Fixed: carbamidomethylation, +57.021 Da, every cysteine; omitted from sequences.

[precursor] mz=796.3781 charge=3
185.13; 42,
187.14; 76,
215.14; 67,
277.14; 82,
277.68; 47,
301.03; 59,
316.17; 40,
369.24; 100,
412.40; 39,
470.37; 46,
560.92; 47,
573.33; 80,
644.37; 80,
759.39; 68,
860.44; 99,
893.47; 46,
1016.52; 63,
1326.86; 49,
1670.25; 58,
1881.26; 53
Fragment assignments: y5 = 573.33, y6 = 644.37, y7 = 759.39, y8 = 860.44
Sequence: MTDYDKLTMEIWTDATISPR (60%)

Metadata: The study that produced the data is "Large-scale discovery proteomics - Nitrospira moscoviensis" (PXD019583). The sample material stems from Nitrospira moscoviensis. Sample conditions: run type: fraction series; strain: M-1; genome: NZ_CP011801.1; material: cells; medium: NOB mineral salts medium with nitrite; setting: membrane bioreactor, steady state; extract: soluble protein fraction, high pH reversed-phase fractionated; fraction: high pH fraction 6. Cleaved with trypsin. Instrument used: Q Exactive.